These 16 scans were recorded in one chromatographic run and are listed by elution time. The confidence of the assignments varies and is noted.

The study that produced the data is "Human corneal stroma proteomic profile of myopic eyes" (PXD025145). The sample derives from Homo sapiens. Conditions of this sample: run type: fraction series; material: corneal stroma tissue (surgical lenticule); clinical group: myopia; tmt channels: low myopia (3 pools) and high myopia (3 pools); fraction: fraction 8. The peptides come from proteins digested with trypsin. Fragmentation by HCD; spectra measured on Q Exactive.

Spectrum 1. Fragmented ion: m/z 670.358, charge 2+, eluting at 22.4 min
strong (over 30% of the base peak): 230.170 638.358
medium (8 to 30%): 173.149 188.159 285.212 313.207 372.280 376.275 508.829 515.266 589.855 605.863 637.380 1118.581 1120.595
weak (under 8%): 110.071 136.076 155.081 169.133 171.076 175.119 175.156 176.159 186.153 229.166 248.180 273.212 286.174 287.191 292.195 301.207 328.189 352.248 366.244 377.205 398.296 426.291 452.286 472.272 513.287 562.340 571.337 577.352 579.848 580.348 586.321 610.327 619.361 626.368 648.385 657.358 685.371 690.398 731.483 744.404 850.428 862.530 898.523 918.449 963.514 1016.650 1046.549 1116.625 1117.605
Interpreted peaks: 230.17 = whole tag; 376.28 = y1; 377.21 = b1; 426.29 = b2-CH4SO; 562.34 = y3; 586.32 = b3-CH4SO; 619.36 = y4; 638.36 = precursor-CH4SO²⁺; 657.36 = b4-CH4SO; 690.40 = y5; 850.43 = y6; 963.51 = y7
Putative IDs:
* [TMT6plex]-M[Oxidation]IC[Carbamidomethyl]AGGEK[TMT6plex] 90%
Theoretical neutral mass: 1338.7041 Da | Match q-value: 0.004 | Precursor neutral mass: 1338.701 Da

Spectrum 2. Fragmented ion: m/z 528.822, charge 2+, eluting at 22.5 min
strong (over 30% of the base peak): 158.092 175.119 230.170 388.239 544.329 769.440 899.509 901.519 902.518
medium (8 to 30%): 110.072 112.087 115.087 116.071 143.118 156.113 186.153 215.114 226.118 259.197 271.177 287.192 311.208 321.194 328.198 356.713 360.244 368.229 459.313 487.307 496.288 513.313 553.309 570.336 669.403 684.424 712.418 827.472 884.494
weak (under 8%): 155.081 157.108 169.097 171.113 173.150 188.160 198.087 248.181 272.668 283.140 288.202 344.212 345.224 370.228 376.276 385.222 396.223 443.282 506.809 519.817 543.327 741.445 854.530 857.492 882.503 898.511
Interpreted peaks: 112.09 = imm(R-NH3); 143.12 = GI-CO internal; 155.08 = GP internal; 157.11 = y1-H2O; 158.09 = y1-NH3; 169.10 = PA internal; 171.11 = GI internal; 175.12 = y1; 226.12 = GPA internal; 230.17 = whole tag; 259.20 = a1; 271.18 = y2-NH3; 283.14 = GPAG internal; 287.19 = b1; 288.20 = y2; 328.20 = y3-NH3; 345.22 = y3; 360.24 = a2; 370.23 = b2-H2O; 388.24 = b2; 459.31 = a3; 487.31 = b3; 496.29 = y5-NH3; 513.31 = y5; 519.82 = precursor-H2O²⁺; 544.33 = b4; 553.31 = y6-NH3; 570.34 = y6; 669.40 = y7; 684.42 = a6; 712.42 = b6; 741.45 = a7; 769.44 = b7
Putative IDs:
* [TMT6plex]-GTVGPAGIR 99%
Theoretical neutral mass: 1055.6290 Da | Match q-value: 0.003 | Precursor neutral mass: 1055.629 Da

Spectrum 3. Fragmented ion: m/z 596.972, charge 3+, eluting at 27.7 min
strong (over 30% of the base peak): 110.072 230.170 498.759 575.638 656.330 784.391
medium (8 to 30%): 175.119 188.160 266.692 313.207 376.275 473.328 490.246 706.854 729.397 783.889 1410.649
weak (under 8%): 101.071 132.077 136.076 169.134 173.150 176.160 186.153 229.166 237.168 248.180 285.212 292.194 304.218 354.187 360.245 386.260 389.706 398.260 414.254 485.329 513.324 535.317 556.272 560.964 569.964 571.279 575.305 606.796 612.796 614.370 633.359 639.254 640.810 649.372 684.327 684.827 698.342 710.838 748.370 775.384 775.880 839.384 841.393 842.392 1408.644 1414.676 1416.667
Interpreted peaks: 101.07 = imm(Q); 230.17 = whole tag; 237.17 = y2²⁺; 376.28 = y1; 414.25 = b2-CH4SO; 473.33 = y2; 513.32 = b3-CH4SO; 556.27 = y7²⁺; 575.64 = precursor-CH4SO³⁺; 606.80 = y8²⁺; 614.37 = b4-CH4SO; 633.36 = y3; 656.33 = y9²⁺; 698.34 = y10-NH3²⁺; 706.85 = y10²⁺
Putative IDs:
* [TMT6plex]-M[Oxidation]TVTDQVNC[Carbamidomethyl]PK[TMT6plex] plus a sodium ion in place of a proton (+21.982 Da), site not determined 90%
Precursor neutral mass: 1787.894 Da

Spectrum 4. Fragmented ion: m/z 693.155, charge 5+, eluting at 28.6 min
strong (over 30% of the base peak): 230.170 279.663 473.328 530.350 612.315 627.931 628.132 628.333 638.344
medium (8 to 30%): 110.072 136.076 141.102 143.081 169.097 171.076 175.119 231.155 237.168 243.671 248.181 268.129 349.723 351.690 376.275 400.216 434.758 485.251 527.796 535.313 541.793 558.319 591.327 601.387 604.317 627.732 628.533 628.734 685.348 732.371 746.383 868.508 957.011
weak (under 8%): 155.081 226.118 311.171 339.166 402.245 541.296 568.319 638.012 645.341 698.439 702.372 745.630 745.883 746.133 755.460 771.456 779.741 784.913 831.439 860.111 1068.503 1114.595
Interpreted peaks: no assignments
Putative IDs: not identified
Precursor neutral mass: 3460.739 Da

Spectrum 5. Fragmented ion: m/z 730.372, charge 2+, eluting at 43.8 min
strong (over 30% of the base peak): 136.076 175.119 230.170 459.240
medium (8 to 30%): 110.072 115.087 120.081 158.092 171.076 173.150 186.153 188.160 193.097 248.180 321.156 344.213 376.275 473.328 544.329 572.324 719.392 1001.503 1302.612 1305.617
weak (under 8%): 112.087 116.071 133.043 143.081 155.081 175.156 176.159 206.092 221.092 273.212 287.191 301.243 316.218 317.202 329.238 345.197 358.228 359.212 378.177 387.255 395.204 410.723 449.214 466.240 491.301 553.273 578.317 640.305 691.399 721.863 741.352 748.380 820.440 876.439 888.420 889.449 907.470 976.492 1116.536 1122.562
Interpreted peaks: 112.09 = imm(R-NH3); 120.08 = imm(F); 136.08 = imm(Y); 158.09 = y1-NH3; 175.12 = y1; 193.10 = GY-CO internal; 221.09 = GY internal; 230.17 = whole tag; 316.22 = a1; 321.16 = y2-NH3; 344.21 = b1; 378.18 = y3-NH3; 395.20 = y3; 449.21 = y4-NH3; 459.24 = b2; 466.24 = y4; 544.33 = a3; 553.27 = y5; 572.32 = b3; 640.31 = y6; 691.40 = a4; 719.39 = b4; 721.86 = precursor-NH3²⁺; 741.35 = y7; 820.44 = b5; 888.42 = y8; 907.47 = b6; 976.49 = b7-H2O; 1001.50 = y9; 1116.54 = y10; 1122.56 = b9
Putative IDs:
* [TMT6plex]-NN[Deamidated]LFTSSAGYR 98%
Theoretical neutral mass: 1458.7306 Da | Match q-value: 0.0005 | Precursor neutral mass: 1458.729 Da

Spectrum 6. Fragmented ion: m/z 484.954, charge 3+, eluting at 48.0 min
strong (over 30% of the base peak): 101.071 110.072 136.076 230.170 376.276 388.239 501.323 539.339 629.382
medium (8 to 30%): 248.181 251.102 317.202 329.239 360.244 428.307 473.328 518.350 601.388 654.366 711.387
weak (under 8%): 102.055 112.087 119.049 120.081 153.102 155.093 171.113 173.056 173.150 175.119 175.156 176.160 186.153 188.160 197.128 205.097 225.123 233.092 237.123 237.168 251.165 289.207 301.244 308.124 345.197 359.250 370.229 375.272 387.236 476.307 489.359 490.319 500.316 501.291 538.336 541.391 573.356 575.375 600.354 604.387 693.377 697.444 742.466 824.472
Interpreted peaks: 101.07 = imm(Q); 136.08 = imm(Y); 171.11 = LG internal; 173.06 = GN[Deamidated] internal; 230.17 = whole tag; 289.21 = a1; 317.20 = b1; 359.25 = y1-NH3; 360.24 = a2; 370.23 = b2-H2O; 376.28 = y1; 388.24 = b2; 473.33 = a3; 501.32 = b3; 539.34 = y2; 601.39 = a4; 629.38 = b4; 654.37 = y3; 693.38 = y4-H2O; 711.39 = y4; 742.47 = b5; 824.47 = y5
Putative IDs:
* [TMT6plex]-SAIQLGN[Deamidated]YK[TMT6plex] 99%
Theoretical neutral mass: 1451.8390 Da | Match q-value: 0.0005 | Precursor neutral mass: 1451.840 Da

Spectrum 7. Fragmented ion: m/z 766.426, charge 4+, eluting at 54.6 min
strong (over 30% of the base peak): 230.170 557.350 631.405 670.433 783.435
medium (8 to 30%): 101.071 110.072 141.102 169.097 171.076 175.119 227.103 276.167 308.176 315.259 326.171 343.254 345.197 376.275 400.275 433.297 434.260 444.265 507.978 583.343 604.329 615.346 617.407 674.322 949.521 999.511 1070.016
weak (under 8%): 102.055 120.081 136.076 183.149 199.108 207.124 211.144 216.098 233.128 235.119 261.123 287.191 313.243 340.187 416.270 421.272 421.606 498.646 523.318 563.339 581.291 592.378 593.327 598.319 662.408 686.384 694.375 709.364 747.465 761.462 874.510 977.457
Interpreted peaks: 101.07 = imm(Q); 102.06 = imm(E); 110.07 = imm(H); 136.08 = imm(Y); 141.10 = PA-CO internal; 169.10 = PA internal; 175.12 = y1; 183.15 = LP-CO internal; 199.11 = PE-CO internal; 207.12 = PH-CO internal; 211.14 = LP internal; 216.10 = SQ internal; 227.10 = PE internal; 230.17 = whole tag; 233.13 = PY-CO internal; 235.12 = PH internal; 261.12 = PY internal; 276.17 = y2; 308.18 = y5²⁺; 326.17 = PEV internal; 340.19 = PLE internal; 345.20 = b1; 416.27 = a2; 421.27 = b7³⁺; 421.61 = b7³⁺ iso1; 444.27 = b2; 507.98 = b9³⁺; 557.35 = b3; 583.34 = b11³⁺; 592.38 = PHK[TMT6plex] internal; 598.32 = y5-NH3; 615.35 = y5; 631.41 = b7²⁺; 670.43 = b4; 686.38 = y6; 761.46 = b9²⁺; 783.44 = y7; 874.51 = b11²⁺; 999.51 = y9
Putative IDs:
* [TMT6plex]-DVLLPHK[TMT6plex]PYPEVSQSEPAPLETR picked at isotope +2 99%
Theoretical neutral mass: 3059.6697 Da | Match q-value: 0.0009 | Precursor neutral mass: 3061.675 Da (M+2 peak)

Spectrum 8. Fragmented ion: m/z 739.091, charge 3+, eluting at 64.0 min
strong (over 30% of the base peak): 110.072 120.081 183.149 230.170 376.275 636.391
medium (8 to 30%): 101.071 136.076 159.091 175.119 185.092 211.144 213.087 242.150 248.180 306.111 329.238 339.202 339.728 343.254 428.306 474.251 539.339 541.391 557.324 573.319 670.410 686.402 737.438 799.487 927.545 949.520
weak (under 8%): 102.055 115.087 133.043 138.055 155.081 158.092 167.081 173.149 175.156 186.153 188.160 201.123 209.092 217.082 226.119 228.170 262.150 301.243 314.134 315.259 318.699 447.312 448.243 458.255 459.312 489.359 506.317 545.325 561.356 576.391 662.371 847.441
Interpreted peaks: 101.07 = imm(Q); 102.06 = imm(E); 120.08 = imm(F); 136.08 = imm(Y); 376.28 = y1; 474.25 = b2; 539.34 = y2; 545.33 = a3; 573.32 = b3; 636.39 = b7²⁺; 686.40 = b4
Putative IDs:
* [TMT6plex]-DEVIK[TMT6plex]EVQEFYK[TMT6plex] picked at isotope +1 40%
Precursor neutral mass: 2214.251 Da (M+1 peak)

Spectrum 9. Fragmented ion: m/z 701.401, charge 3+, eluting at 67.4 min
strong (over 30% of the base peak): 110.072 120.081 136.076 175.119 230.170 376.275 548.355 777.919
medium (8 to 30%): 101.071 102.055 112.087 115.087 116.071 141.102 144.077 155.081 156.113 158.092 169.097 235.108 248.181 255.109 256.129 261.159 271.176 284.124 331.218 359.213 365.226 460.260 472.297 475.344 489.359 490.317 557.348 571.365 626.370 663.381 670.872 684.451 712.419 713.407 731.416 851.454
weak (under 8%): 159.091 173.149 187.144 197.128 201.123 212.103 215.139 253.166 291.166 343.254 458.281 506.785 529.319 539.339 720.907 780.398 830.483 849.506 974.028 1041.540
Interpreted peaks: 102.06 = imm(E); 112.09 = imm(R-NH3); 120.08 = imm(F); 158.09 = y1-NH3; 175.12 = y1; 230.17 = whole tag; 271.18 = y2-NH3; 284.12 = PGE internal; 331.22 = b1; 365.23 = b4²⁺; 460.26 = b2; 506.79 = b7²⁺; 548.36 = y4; 663.38 = y5; 670.87 = b10²⁺; 712.42 = b4-NH3; 777.92 = b12²⁺; 851.45 = b13²⁺
Putative IDs:
* [TMT6plex]-TELRPGETLNVN[Deamidated]FLLR 99%
Theoretical neutral mass: 2101.1734 Da | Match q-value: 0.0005 | Precursor neutral mass: 2101.181 Da

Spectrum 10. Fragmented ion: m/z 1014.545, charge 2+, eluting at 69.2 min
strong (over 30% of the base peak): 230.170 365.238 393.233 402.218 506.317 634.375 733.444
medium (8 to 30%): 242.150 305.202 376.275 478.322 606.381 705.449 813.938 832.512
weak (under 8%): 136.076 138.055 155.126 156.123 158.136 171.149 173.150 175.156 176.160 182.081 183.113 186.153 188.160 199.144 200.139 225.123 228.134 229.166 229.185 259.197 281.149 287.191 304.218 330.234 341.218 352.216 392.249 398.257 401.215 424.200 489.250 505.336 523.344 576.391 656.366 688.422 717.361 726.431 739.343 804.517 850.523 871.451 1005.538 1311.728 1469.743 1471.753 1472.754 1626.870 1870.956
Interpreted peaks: no assignments
Putative IDs: not identified
Precursor neutral mass: 2027.075 Da

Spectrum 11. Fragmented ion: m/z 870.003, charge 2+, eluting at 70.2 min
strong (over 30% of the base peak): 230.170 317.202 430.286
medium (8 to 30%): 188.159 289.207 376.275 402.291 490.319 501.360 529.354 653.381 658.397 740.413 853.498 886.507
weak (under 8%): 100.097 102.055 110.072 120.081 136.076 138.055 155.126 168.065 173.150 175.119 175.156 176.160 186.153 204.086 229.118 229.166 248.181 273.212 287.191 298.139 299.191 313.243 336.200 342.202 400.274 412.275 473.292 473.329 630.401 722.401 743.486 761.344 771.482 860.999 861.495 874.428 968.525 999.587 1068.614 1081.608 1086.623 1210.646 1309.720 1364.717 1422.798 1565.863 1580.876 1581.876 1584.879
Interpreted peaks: 102.06 = imm(E); 136.08 = imm(Y); 229.12 = VE internal; 230.17 = whole tag; 289.21 = a1; 317.20 = b1; 342.20 = LVE internal; 376.28 = y1; 402.29 = a2; 412.28 = b2-H2O; 430.29 = b2; 473.29 = y2-NH3; 490.32 = y2; 501.36 = a3; 529.35 = b3; 630.40 = a4; 653.38 = y3; 658.40 = b4; 722.40 = y4-H2O; 740.41 = y4; 743.49 = a5; 771.48 = b5; 853.50 = y5; 861.00 = precursor-H2O²⁺; 861.50 = precursor-NH3²⁺; 886.51 = b6; 968.53 = y6; 999.59 = b7; 1068.61 = b8-H2O; 1081.61 = y7; 1086.62 = b8; 1210.65 = y8; 1309.72 = y9; 1422.80 = y10
Putative IDs:
* [TMT6plex]-SLVELDLSYNK[TMT6plex] 99%
Theoretical neutral mass: 1737.9918 Da | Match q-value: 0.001 | Precursor neutral mass: 1737.991 Da

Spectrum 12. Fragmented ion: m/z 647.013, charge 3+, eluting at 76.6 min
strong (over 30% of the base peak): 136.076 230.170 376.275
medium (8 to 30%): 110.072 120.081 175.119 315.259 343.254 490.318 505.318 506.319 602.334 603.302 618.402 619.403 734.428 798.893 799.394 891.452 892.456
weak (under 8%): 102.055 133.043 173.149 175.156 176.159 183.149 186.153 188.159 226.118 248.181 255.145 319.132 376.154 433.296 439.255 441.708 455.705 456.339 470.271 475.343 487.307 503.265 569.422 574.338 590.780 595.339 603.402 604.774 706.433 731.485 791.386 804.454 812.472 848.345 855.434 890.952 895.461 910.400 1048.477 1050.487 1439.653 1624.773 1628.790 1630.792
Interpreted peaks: 102.06 = imm(E); 133.04 = imm(C(cam)); 136.08 = imm(Y); 230.17 = whole tag; 315.26 = a1; 343.25 = b1; 376.28 = y1; 487.31 = y2-H2O; 505.32 = y2; 506.32 = b2; 603.30 = y7²⁺; 618.40 = y3; 619.40 = b3; 706.43 = a4; 731.49 = y4; 734.43 = b4; 798.89 = y10²⁺; 799.39 = y10²⁺ iso1
Putative IDs:
* [TMT6plex]-IYIDC[Carbamidomethyl]YEIIEK[TMT6plex] + a sodium ion in place of a proton (+21.982 Da) (site open) 90%
Precursor neutral mass: 1938.017 Da

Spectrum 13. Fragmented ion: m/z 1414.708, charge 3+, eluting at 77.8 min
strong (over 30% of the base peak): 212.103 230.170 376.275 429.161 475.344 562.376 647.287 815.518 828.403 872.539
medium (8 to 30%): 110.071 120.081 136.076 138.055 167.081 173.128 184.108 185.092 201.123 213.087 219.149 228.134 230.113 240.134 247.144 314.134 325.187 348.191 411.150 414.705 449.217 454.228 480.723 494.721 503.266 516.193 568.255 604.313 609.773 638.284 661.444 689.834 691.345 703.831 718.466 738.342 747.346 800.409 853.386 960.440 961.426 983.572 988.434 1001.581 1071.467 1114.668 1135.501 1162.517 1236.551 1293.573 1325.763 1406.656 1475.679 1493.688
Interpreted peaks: 110.07 = imm(H); 120.08 = imm(F); 136.08 = imm(Y); 167.08 = SP-H2O internal; 173.13 = LS-CO internal; 184.11 = PN-CO internal; 185.09 = SP internal; 201.12 = LS internal; 212.10 = PN internal; 213.09 = PD internal; 219.15 = VF-CO internal; 228.13 = VQ internal; 230.11 = QT internal; 230.17 = whole tag; 247.14 = VF internal; 314.13 = PDT internal; 325.19 = PNL internal; 348.19 = TVF internal; 376.28 = y1; 414.71 = b6²⁺; 429.16 = PDTD internal; 454.23 = PNLE internal; 475.34 = y2; 494.72 = b7²⁺; 503.27 = b3; 562.38 = y3; 568.26 = b8²⁺; 604.31 = b4; 609.77 = b9-H2O²⁺; 638.28 = b10-H2O²⁺; 647.29 = b10²⁺; 661.44 = y4; 691.35 = b5; 703.83 = b11²⁺; 718.47 = y5; 738.34 = b12-H2O²⁺; 747.35 = b12²⁺; 800.41 = a6; 815.52 = y6; 828.40 = b6; 853.39 = b14²⁺; 872.54 = y7; 960.44 = a7; 961.43 = b16²⁺; 983.57 = y8-H2O; 988.43 = b7; 1001.58 = y8; 1071.47 = b18²⁺; 1114.67 = y9; 1135.50 = b8; 1162.52 = b20-H2O²⁺; 1236.55 = b9; 1293.57 = b10; 1325.76 = y11; 1406.66 = b11; 1475.68 = b12-H2O; 1493.69 = b12
Putative IDs:
* [TMT6plex]-GSETSHC[Carbamidomethyl]FTGLSPDTDYGVTVFVQTPNLEGPGVSVK[TMT6plex] picked at isotope +1 98%
Theoretical neutral mass: 4240.1040 Da | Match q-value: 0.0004 | Precursor neutral mass: 4241.102 Da (M+1 peak)

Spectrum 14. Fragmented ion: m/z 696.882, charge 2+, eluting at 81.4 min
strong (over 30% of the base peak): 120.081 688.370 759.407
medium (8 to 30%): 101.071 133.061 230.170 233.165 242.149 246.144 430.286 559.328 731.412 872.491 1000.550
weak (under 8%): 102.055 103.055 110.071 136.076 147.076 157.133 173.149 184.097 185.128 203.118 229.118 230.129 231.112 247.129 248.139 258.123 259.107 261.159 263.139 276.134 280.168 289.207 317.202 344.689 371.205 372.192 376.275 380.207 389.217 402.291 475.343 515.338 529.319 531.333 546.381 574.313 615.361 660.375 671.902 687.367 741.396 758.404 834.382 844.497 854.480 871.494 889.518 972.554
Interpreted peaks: 101.07 = imm(Q); 102.06 = imm(E); 120.08 = imm(F); 133.06 = y1; 157.13 = AI-CO internal; 185.13 = AI internal; 229.12 = y2-NH3; 230.17 = whole tag; 233.17 = FI-CO internal; 242.15 = IQ internal; 246.14 = y2; 248.14 = QF-CO internal; 261.16 = FI internal; 276.13 = QF internal; 289.21 = a1; 317.20 = b1; 389.22 = IQF internal; 402.29 = a2; 430.29 = b2; 531.33 = a3; 559.33 = b3; 660.38 = a4; 688.37 = b4; 731.41 = a5; 741.40 = b5-H2O; 759.41 = b5; 844.50 = a6; 854.48 = b6-H2O; 872.49 = b6; 972.55 = a7; 1000.55 = b7
Putative IDs:
* [TMT6plex]-SLEEAIQFIN 99%
Theoretical neutral mass: 1391.7499 Da | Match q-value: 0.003 | Precursor neutral mass: 1391.749 Da

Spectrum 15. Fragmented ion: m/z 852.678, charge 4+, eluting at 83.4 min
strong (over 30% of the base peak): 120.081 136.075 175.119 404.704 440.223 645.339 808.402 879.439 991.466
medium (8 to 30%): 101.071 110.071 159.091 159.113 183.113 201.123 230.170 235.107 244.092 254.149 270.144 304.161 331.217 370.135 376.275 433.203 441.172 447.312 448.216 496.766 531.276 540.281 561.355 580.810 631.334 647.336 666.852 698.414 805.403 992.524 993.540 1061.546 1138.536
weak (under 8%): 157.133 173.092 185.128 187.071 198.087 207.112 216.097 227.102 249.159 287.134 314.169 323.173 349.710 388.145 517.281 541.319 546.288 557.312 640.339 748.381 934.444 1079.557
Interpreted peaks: 101.07 = imm(Q); 120.08 = imm(F); 136.08 = imm(Y); 157.13 = AL-CO internal; 173.09 = TA internal; 175.12 = y1; 183.11 = LS-H2O internal; 185.13 = AL internal; 187.07 = DA internal; 198.09 = ASG-H2O internal; 201.12 = LS internal; 207.11 = YA-CO internal; 216.10 = ASG internal; 230.17 = whole tag; 235.11 = YA internal; 244.09 = AGD internal; 287.13 = y2-NH3; 304.16 = y2; 331.22 = a1; 433.20 = y3; 517.28 = b3; 546.29 = y4; 645.34 = b4; 647.34 = y5; 748.38 = y6; 805.40 = y7; 808.40 = b5; 879.44 = b6; 934.44 = y8; 991.47 = y9; 992.52 = b7; 1061.55 = b8-H2O; 1079.56 = b8; 1138.54 = y10
Putative IDs:
* [TMT6plex]-EGTQYALSVTALYASGAGDALFGEGTTLEER picked at isotope +1 99%
Theoretical neutral mass: 3405.6779 Da | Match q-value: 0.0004 | Precursor neutral mass: 3406.683 Da (M+1 peak)

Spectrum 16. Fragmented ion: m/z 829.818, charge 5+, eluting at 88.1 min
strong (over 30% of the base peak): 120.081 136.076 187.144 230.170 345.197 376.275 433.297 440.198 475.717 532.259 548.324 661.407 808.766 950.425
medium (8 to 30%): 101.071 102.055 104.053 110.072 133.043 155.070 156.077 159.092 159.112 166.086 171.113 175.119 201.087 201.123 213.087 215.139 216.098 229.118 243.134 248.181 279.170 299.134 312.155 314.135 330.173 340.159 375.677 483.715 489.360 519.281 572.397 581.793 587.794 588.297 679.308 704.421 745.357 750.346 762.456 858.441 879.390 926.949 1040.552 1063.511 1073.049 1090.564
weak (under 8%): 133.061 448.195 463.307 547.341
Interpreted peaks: 102.06 = imm(E); 104.05 = imm(M); 133.04 = imm(C(cam)); 230.17 = whole tag; 376.28 = y1; 433.30 = y2; 519.28 = b3; 548.32 = y3; 661.41 = y4; 679.31 = b4; 750.35 = b5; 762.46 = y5; 879.39 = b6; 950.43 = b7; 1063.51 = b8
Putative IDs:
* [TMT6plex]-SAMC[Carbamidomethyl]AEAIVAGLSVETLEGTTLEVGC[Carbamidomethyl]SGDMLTIN[Deamidated]GK[TMT6plex] picked at isotope +1 90%
Theoretical neutral mass: 4143.0501 Da | Precursor neutral mass: 4144.054 Da (M+1 peak)